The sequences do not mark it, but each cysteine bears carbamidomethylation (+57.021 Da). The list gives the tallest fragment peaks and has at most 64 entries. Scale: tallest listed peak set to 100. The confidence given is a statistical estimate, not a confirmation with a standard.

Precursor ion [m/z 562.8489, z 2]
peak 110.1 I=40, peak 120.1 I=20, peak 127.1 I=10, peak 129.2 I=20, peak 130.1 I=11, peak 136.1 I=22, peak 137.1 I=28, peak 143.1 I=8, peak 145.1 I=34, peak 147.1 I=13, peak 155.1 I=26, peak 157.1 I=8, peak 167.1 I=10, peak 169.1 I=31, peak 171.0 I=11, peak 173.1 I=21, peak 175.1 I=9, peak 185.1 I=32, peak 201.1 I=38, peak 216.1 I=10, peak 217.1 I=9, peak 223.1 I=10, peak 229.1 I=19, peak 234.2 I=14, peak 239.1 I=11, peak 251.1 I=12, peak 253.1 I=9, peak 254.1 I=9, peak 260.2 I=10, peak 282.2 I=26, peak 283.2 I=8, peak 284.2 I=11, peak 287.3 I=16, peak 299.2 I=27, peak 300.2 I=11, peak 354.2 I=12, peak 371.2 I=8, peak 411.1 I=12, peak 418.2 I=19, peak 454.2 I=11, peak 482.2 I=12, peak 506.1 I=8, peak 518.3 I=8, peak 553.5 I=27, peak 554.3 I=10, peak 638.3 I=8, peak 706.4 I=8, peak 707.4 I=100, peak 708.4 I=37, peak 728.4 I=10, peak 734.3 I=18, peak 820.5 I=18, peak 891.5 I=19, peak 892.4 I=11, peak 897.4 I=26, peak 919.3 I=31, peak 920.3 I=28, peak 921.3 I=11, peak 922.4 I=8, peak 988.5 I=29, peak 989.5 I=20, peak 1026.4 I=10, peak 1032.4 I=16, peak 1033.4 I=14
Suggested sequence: K[Label:13C(6)15N(2)]PALPVSPAAR[Label:13C(6)15N(4)] (0.99)
Elemental formula: C38[13C]12H87N9[15N]6O13
Theoretical neutral mass: 1123.6832 Da
Precursor error: +0.0 ppm
Share of listed intensity explained: 31%
Order not fixed by the main ion series: P5-A10
Peak annotations: 167.1 y1-H2O | 185.1 y1 | 216.1 b2-H2O | 234.2 b2 | 239.1 y2-NH3 | 287.3 b3-H2O | 354.2 y7^2 | 418.2 b4 | 707.4 y7 | 708.4 y7 M+1 | 820.5 y8 | 891.5 y9 | 892.4 y9 M+1 | 988.5 y10 | 989.5 y10 M+1

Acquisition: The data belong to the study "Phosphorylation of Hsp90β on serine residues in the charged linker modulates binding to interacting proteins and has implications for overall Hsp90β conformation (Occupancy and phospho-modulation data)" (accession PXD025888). This sample is of Homo sapiens origin. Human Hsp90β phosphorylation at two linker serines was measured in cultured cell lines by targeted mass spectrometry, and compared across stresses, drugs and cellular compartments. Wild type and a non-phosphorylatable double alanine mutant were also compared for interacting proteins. Instrument of acquisition: Orbitrap Fusion. Expect fragment mass errors of up to 0.5 m/z.